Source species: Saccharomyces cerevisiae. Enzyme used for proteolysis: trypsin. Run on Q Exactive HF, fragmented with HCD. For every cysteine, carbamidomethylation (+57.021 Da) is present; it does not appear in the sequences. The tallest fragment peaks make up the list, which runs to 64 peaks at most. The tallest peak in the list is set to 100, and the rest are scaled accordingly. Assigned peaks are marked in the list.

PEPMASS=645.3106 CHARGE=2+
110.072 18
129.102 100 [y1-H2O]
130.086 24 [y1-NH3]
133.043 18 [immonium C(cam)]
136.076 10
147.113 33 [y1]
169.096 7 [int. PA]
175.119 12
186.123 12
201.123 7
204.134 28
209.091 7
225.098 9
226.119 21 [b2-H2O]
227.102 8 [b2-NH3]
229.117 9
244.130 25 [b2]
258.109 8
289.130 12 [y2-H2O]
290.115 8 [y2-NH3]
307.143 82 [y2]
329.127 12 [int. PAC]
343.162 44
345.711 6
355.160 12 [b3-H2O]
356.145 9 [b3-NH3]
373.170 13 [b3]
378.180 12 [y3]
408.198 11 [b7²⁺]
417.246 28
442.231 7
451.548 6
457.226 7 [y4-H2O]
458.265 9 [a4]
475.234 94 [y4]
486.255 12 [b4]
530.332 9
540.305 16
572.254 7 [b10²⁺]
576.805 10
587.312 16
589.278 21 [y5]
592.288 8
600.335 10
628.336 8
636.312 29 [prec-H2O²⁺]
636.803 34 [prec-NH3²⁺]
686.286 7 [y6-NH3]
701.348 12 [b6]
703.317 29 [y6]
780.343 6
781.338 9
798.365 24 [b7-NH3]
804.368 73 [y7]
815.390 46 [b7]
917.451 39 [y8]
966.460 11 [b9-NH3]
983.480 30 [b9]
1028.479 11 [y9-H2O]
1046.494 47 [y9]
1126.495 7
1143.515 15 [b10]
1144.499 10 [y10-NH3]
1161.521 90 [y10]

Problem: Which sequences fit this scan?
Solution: KDELTNNPACK
ID confidence: high

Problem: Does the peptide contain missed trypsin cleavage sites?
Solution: missed=1; after K1.

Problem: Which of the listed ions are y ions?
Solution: y1, y2, y3, y4, y5, y6, y7, y8, y9 and y10.

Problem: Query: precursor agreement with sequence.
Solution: The calculated m/z equals 645.3114; accordingly, the error equals -1.2 ppm.

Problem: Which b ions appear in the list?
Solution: b2, b3, b4, b6, b7, b9 and b10.